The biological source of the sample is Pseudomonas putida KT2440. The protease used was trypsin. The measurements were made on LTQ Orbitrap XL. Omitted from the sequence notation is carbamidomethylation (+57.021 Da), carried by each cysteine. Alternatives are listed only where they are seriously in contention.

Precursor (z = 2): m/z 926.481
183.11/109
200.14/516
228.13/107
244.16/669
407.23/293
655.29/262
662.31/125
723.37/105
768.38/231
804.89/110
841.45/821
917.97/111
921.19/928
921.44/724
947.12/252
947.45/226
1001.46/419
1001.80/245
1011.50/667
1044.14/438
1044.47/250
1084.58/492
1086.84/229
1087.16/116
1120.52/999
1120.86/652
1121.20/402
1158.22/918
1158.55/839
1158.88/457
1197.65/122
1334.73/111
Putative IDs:
1. AANNFHLSGVPLSHYPK	90%
Elemental formula: C85H126N24O23 | Monoisotopic mass: 1850.9428 Da | Matched intensity: 31% | Backbone bonds with an ion: 6 of 16 | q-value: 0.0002 | Neutral mass: 1850.947 Da | Residues whose order the peaks leave open: A1-F5, S8-V10, P11-H14, P16-K17
Labelled peaks: y2 at 244.16, y3 at 407.23, b6 at 655.29, b14^2 at 723.37, b7 at 768.38, b15^2 at 804.89, y7 at 841.45, precursor-17^2 at 917.97, b10 at 1011.50, y10 at 1084.58, y11 at 1197.65, y12 at 1334.73